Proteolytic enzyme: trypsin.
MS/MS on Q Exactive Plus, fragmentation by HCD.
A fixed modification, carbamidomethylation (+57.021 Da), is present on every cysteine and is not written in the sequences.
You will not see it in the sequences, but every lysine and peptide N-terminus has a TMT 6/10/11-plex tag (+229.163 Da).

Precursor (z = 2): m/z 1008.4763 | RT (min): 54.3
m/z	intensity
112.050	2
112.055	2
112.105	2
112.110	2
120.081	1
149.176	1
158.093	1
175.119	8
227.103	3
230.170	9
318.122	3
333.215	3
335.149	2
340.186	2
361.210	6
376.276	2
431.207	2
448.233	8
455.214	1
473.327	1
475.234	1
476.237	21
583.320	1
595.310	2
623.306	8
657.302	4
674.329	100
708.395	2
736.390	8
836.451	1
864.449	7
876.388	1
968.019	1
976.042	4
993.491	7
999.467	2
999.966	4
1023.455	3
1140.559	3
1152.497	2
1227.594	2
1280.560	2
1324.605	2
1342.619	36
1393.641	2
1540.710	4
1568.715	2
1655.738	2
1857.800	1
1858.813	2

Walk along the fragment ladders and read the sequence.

The 2+ precursor at m/z 1008.4763 corresponds to a neutral mass of 2014.938 Da.

The y-ion series, read from the C-terminus, with a start of 19.018 (water plus a proton):
y1 175.119: +156.101 = R
y2 335.149: +160.030 = C(+57.02)
y3 448.233: +113.084 = L/I
y5 674.329: +226.096 = a mass that would fit E + P
y7 876.388: +202.059 = a mass that would fit A + M, or D + S
y8 1023.455: +147.067 = F
y9 1152.497: +129.042 = E
y10 1280.560: +128.063 = Q
y11 1393.641: +113.081 = L/I
y12 1540.710: +147.069 = F
y13 1655.738: +115.028 = D
Remaining mass between the last y ion and MH+: 360.21 = M with the terminal +229.16

b ladder, starting at 1.007 for a proton, read from the N-terminus:
b1 361.210: +360.203 = M with the terminal +229.16
b2 476.237: +115.027 = D
b3 623.306: +147.069 = F
b4 736.390: +113.084 = L/I
b5 864.449: +128.059 = Q
b6 993.491: +129.042 = E
b7 1140.559: +147.068 = F
b8 1227.594: +87.035 = S
b9 1342.619: +115.025 = D
b11 1568.715: +226.096 = a mass that would fit E + P
What is left from the last b ion to MH+ less water: 429.22 = a stretch of undetermined residues

So far the sequence reads MDFLQEFSD<gap 226.096>LCR, with masses in place of the unread parts. Each L may be isoleucine.

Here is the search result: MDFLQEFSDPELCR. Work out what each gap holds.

PE weighs 226.095, for the gap of 226.096.
Whole peptide: calculated 2014.933 Da, measured 2014.938.

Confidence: almost certain
Peak identities: {"immonium F": 120.081, "y1-17": 158.093, "y1": 175.119, "int(PE)": 227.103, "intact tag": 230.170, "y2-17": 318.122, "a1": 333.215, "y2": 335.149, "int(PEL)": 340.186, "b1": 361.210, "y3-17": 431.207, "y3": 448.233, "int(DPEL)": 455.214, "b2": 476.237, "a3": 595.310, "b3": 623.306, "y5-17": 657.302, "y5": 674.329, "a4": 708.395, "b4": 736.390, "a5": 836.451, "b5": 864.449, "y7": 876.388, "b6": 993.491, "parent-18^2": 999.467, "parent-17^2": 999.966, "y8": 1023.455, "b7": 1140.559, "y9": 1152.497, "b8": 1227.594, "y10": 1280.560, "b9-18": 1324.605, "b9": 1342.619, "y11": 1393.641, "y12": 1540.710, "b11": 1568.715, "y13": 1655.738}